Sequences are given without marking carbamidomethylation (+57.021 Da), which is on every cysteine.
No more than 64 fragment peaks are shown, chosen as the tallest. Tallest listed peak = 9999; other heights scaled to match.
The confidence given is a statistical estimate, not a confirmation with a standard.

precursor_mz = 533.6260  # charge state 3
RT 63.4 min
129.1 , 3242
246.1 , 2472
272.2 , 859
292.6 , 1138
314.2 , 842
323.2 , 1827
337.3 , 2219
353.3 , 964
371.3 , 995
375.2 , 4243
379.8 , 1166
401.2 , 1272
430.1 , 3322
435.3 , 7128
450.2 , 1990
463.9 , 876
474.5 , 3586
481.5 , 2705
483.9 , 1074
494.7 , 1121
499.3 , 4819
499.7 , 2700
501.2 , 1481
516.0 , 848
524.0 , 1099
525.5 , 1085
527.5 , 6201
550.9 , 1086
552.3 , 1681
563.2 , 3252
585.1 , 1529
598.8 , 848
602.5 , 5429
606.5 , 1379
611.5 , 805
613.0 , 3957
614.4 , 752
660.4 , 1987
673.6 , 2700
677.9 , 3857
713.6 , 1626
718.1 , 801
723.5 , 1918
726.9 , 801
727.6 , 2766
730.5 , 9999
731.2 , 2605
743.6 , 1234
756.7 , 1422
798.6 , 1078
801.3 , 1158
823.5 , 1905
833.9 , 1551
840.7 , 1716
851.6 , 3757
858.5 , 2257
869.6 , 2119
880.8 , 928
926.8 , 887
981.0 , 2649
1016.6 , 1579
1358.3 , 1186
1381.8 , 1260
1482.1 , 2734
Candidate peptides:
#1 IKEQLEGAGAQVEVK	almost certain, 99%
Calculated monoisotopic mass: 1597.8675 Da; Precursor error: -7.1 ppm; Matched intensity: 57%; Bonds covered: 13 of 14; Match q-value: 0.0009; Neutral mass: 1597.856 Da; Order not fixed by the main ion series: K2-E3
Fragment annotation: [(730.5, "y7"), (435.3, "b8(2+)"), (602.5, "y5"), (375.2, "y3"), (613.0, "b12(2+)"), (851.6, "b8-H2O"), (474.5, "y4"), (430.1, "y9(2+)"), (563.2, "b11(2+)"), (129.1, "y1-H2O"), (481.5, "b4-H2O"), (499.7, "b10(2+)"), (673.6, "y6"), (246.1, "y2"), (858.5, "y9"), (337.3, "y6(2+)"), (869.6, "b8"), (723.5, "b6-H2O"), (713.6, "a6 or y7-NH3"), (401.2, "y8(2+)"), (743.6, "y14(2+)"), (494.7, "y10(2+)"), (550.9, "y11(2+)"), (798.6, "b7"), (371.3, "b3"), (353.3, "b3-H2O"), (463.9, "b9(2+)"), (718.1, "b14-H2O(2+)"), (726.9, "b14(2+)"), (614.4, "y12(2+)")]

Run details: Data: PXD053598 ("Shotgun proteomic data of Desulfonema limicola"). Taxon: Desulfonema limicola str. Jadebusen. Proteogenomic study of substrate-dependent catabolic and regulatory networks in the sulfate-reducing family Desulfobacteraceae. This dataset covers shotgun proteomes (soluble fraction) of Desulfonema limicola grown anaerobically with different organic substrates, here butyrate and a fatty acid mix, in biological replicates. The sample: strain: Jadebusen; material: cells; extract: whole-cell urea/thiourea lysate, tryptic in-solution digest (shotgun). Cleavage enzyme: trypsin. The experiment used Bruker Daltonics amaZon series as its mass spectrometer. Fragment masses are of low resolution, good to about 0.5 m/z.